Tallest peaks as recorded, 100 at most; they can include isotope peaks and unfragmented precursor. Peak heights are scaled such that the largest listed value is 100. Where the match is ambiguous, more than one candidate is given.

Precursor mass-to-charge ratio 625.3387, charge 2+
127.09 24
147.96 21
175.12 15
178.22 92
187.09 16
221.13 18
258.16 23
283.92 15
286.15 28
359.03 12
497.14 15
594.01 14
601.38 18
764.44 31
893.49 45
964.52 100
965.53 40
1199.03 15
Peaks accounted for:
y1 +R	175.12
y4 +ALK(gg)	601.38
y5 +Y	764.44
y6 +E	893.49
y7 +A	964.52
b2 +VW	286.15
a2	258.16
y7 iso1	965.53
Top candidate: VWAEYALK(gg)R
Match confidence: 99%
Alternatives: none found
Modifications: a diglycine remnant of ubiquitin on K8 | Molecular formula: C58H88N16O15 | Taxon: Homo sapiens | Order not shown by the fragments: V1-W2, A6-K8

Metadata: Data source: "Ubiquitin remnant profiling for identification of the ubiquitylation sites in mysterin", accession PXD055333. Organism(s): Homo sapiens. Protease used: trypsin. MS2 spectra: HCD, acquired on Orbitrap Fusion Lumos.